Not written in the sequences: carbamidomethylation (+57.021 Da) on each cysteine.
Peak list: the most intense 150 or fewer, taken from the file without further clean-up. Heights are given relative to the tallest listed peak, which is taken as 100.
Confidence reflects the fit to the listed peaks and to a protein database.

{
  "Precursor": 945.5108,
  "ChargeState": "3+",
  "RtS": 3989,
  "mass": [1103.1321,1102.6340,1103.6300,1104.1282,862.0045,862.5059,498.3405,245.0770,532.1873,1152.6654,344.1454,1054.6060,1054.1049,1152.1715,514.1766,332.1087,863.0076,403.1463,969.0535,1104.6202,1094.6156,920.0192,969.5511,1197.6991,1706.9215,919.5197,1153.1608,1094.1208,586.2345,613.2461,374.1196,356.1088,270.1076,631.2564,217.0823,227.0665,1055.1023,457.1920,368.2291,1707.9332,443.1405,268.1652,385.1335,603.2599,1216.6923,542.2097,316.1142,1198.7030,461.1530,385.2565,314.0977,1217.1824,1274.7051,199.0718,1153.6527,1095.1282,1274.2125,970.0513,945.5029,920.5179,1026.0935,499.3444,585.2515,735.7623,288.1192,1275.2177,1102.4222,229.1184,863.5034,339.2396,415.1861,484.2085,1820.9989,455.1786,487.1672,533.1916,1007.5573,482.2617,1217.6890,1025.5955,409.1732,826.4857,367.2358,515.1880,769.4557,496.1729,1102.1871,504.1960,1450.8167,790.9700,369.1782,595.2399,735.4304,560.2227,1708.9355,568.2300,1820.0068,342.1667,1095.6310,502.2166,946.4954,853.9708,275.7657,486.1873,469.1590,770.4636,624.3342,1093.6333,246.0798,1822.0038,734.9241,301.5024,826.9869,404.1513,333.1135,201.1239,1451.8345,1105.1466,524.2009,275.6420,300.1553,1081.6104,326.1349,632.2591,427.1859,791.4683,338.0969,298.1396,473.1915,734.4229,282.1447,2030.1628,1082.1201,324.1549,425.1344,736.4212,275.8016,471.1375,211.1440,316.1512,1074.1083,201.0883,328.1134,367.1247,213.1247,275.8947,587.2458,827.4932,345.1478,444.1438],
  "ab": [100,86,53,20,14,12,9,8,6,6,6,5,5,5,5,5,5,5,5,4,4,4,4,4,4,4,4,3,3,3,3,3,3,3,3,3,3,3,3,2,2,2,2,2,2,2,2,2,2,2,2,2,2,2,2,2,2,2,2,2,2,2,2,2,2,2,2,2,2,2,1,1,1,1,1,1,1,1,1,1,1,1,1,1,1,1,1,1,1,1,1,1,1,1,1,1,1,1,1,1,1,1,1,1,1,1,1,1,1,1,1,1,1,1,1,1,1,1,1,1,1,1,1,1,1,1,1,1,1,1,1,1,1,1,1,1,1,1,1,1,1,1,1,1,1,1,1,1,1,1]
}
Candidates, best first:
1. ASEDEVPGLVDAAINRPFALAAELPLR | very high
Backbone bonds with an ion: 16 of 26
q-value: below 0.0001
Precursor neutral mass: 2833.511 Da
Order not fixed by the main ion series: A1-E3, N15-R16, P17-L20, A21-E23, P25-R27
Marked peaks:
385.2565: y3
498.3405: y4
769.4557: y7
1197.6991: y11
734.4229: y13++
790.9700: y14++
826.4857: y15++
862.0045: y16++
919.5197: y17++
969.0535: y18++
1025.5955: y19++
1054.1049: y20++
1102.6340: y21++
1152.1715: y22++
1216.6923: y23++
1274.2125: y24++
288.1192: b3
403.1463: b4
532.1873: b5
631.2564: b6
368.2291: y3-NH3
1450.8167: y13-NH3
1820.0068: y17-H2O
1820.9989: y17-NH3
1093.6333: y21-H2O++
1094.1208: y21-NH3++
270.1076: b3-H2O
385.1335: b4-H2O
514.1766: b5-H2O
613.2461: b6-H2O
504.1960: a5
603.2599: a6
945.5029: precursor+++
199.0718: int SE-H2O
201.0883: int AE
201.1239: int EV-CO
211.1440: int LP
217.0823: int SE
227.0665: int ED-H2O
229.1184: int EV
245.0770: int ED
268.1652: int PGL
314.0977: int SED-H2O
326.1349: int DEV-H2O
332.1087: int SED
344.1454: int DEV
356.1088: int EDE-H2O
367.2358: int VPGL
374.1196: int EDE
461.1530: int SEDE
473.1915: int EDEV
482.2617: int PGLVD
246.0798: int ED M+1
333.1135: int SED M+1
345.1478: int DEV M+1
404.1513: b4 M+1
499.3444: y4 M+1
533.1916: b5 M+1
632.2591: b6 M+1
734.9241: y13++ M+1
735.4304: y13++ M+2
770.4636: y7 M+1
791.4683: y14++ M+1
826.9869: y15++ M+1
827.4932: y15++ M+2
862.5059: y16++ M+1
863.0076: y16++ M+2
863.5034: y16++ M+3
920.0192: y17++ M+1
920.5179: y17++ M+2
969.5511: y18++ M+1
970.0513: y18++ M+2
1026.0935: y19++ M+1
1054.6060: y20++ M+1
1055.1023: y20++ M+2
1094.6156: y21-NH3++ M+1
1103.1321: y21++ M+1
1103.6300: y21++ M+2
1104.1282: y21++ M+3
1152.6654: y22++ M+1
1153.1608: y22++ M+2
1153.6527: y22++ M+3
1198.7030: y11 M+1
1274.7051: y24++ M+1
1275.2177: y24++ M+2
1822.0038: y17-NH3 M+1

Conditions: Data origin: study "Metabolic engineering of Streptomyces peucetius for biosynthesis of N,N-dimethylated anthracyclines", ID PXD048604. Species of origin: Streptomyces peucetius subsp. caesius. Cleaved with trypsin. Data were collected with HCD fragmentation on Q Exactive HF.